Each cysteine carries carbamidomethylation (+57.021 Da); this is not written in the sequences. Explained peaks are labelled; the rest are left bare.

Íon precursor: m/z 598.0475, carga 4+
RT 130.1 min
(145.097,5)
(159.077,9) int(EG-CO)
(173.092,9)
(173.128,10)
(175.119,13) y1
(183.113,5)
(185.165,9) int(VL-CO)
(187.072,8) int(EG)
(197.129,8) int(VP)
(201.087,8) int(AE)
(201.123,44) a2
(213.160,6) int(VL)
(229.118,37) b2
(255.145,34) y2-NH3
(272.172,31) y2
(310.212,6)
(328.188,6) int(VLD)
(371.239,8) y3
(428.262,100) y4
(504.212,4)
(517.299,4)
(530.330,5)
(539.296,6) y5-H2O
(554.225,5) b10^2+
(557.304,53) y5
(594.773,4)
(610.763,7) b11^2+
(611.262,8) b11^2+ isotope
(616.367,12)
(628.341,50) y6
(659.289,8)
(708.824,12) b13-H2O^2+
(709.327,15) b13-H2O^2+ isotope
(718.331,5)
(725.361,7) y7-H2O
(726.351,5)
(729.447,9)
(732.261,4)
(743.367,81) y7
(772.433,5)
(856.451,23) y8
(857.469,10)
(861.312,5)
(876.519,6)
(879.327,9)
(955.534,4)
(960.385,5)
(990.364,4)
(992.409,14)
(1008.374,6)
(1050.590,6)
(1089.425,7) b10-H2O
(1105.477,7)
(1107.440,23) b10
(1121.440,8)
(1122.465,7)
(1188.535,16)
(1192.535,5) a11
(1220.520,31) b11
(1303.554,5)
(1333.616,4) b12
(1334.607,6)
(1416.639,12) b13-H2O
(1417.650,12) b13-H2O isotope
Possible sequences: {"VEGGDYDHSFIITVLDAEGVPR": 0.99}
Mods: none; Formula: C106H161N27O36; Monoisotopic mass: 2388.1598 Da; Mass error: +0.5 ppm; Share of listed intensity explained: 76%; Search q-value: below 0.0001; Species: Bdellovibrio bacteriovorus; Observed mass: 2388.161 Da
Likely co-fragmented peptide: TAAEMIQSSFLVDAIAK, 3+, precursor 598.98. Ions: 173.092 b2 | 504.212 b5 | 517.299 y5 | 616.367 y6 | 729.447 y7 | 876.519 y8 | 1050.590 y10

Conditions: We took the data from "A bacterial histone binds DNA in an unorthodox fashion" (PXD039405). Conditions of this sample: organism: Bdellovibrio bacteriovorus; material: cells; extract: whole cell extract; method: Q Exactive, HCD, 120 min gradient. Proteolysis was carried out with trypsin. MS2 fragmentation method: HCD.